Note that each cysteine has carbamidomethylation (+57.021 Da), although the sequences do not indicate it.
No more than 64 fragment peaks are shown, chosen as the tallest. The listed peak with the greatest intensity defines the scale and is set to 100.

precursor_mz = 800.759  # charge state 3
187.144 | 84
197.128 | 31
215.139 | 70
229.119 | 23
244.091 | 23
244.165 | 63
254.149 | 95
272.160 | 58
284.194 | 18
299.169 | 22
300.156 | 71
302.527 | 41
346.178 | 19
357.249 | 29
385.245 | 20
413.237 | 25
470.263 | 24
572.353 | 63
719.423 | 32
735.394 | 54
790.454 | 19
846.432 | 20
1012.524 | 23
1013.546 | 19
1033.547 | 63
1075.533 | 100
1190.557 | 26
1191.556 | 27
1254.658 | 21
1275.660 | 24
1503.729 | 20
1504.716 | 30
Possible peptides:
1) QGISPSDLDLVEINEAFGAVVAR	90%
Mods: none
Chemical formula: C105H170N28O36
Intensity explained: 18%
Cleavages seen: 6 of 22
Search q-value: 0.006
Neutral mass: 2399.255 Da
What each peak is: b(3) at 299.169, y(6) at 572.353, y(7) at 719.423, y(8) at 790.454, y(10) at 1033.547, y(12) at 1275.660
Likely co-fragmented peptide: ITGILDALVAEIDPDQPWAHPK/3 at m/z 800.43, with b(2) at 215.139, y(2) at 244.165, b(3) at 272.160, b(4) at 385.245, y(6) at 735.394, y(9) at 1075.533, y(10) at 1190.557, y(13) at 1503.729

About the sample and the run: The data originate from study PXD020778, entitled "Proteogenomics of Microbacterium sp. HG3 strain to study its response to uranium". Source organism: Microbacterium sp. Conditions of this sample: strain: HG3. Proteolysis: trypsin. The instrument used was Q Exactive HF.